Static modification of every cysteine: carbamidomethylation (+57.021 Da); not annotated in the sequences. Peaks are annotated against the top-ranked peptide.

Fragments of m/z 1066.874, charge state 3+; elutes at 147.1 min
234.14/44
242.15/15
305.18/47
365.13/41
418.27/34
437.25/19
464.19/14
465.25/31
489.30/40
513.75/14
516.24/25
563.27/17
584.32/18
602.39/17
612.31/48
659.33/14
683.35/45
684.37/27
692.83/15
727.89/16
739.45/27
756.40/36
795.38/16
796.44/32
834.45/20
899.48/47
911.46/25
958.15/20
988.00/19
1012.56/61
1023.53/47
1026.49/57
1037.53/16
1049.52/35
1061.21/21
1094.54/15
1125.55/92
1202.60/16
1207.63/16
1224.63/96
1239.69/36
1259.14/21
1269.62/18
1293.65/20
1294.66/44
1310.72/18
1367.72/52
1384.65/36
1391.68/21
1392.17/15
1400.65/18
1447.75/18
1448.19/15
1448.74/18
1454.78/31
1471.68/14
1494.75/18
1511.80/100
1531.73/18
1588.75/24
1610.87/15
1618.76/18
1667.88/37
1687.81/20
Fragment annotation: y2 +SK = 234.14; y3 +A = 305.18; y4 +L = 418.27; y5 +A = 489.30; y6 +L = 602.39; y7 +H = 739.45; y8 +C = 899.48; y9 +L = 1012.56; y11 +NI = 1239.69; y12 +A = 1310.72; y13(2+) +G = 684.37; y14 +S = 1454.78; y14(2+) = 727.89; y15 +G = 1511.80; y15(2+) = 756.40; y16 +V = 1610.87; y17 +G = 1667.88; y17(2+) = 834.45; y19(2+) +CF = 988.00; y20(2+) +V = 1037.53; b4 = 465.25; b5 +F = 612.31; b6 +A = 683.35; b7 +L = 796.44; b8 +D = 911.46; b9 +D = 1026.49; b9(2+) = 513.75; b10 +V = 1125.55; b10(2+) = 563.27; b11 +V = 1224.63; b12 +C = 1384.65; b12(2+) = 692.83; b13 +F = 1531.73; b14 +G = 1588.75; b15 +V = 1687.81; a4 = 437.25; CFG internal = 365.13; VCFG internal = 464.19
Best hit: VLDHFALDDVVCFGVGSGANILCHLALASK
Confidence: almost certain, 99%
Modifications: only the fixed ones
Chemical formula: C142H224N38O42S2
Monoisotopic mass: 3197.6002 Da
Matched intensity: 70%
Bond coverage: 24 of 29
Protein's organism: Nematostella vectensis
Measured neutral mass: 3197.600 Da

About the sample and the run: Sample organism: Nematostella vectensis. Proteins were digested with trypsin. Which instrument and fragmentation? Q Exactive and HCD.